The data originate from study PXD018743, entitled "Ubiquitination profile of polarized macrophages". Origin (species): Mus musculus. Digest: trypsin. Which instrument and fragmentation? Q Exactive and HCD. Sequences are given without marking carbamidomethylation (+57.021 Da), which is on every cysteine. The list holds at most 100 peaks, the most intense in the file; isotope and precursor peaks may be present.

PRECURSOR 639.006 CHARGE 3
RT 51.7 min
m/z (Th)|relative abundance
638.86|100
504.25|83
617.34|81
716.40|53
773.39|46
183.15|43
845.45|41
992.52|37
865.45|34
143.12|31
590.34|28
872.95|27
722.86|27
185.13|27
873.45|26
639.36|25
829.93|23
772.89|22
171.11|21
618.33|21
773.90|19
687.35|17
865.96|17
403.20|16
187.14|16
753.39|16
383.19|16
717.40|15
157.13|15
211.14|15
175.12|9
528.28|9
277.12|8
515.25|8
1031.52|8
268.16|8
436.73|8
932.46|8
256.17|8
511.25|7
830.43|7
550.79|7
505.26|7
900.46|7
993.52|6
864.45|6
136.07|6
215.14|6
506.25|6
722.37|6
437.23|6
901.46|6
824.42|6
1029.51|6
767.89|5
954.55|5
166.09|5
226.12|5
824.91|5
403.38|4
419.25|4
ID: VAPIGDQK[+114.0429]FEVITNNR, probability 0.99
Explained intensity: 54%
Bond coverage: 10 of 15
Protein: Arf-GAP with Rho-GAP domain, ANK repeat and PH domain-containing protein 1 (Arap1, Q4LDD4)
Organism: Mus musculus
Identified fragments:
a2 143.12
b2 171.11
y1 175.12
internal PI-CO 183.15
internal IT-CO 187.14
internal PI 211.14
internal IT 215.14
b3 268.16
internal FE 277.12
internal PIGD 383.19
y3 403.20
y4 504.25
y4 13C 505.26
internal PIGDQ 511.25
y5 617.34
y5 13C 618.33
y6 716.40
y6 13C 717.40
internal PIGDQK[+114.0429] 753.39
y12^2 767.89
y13^2 824.42
y7 845.45
y14-NH3^2 864.45
y14^2 872.95
y14^2 13C 873.45
y8 992.52
y8 13C 993.52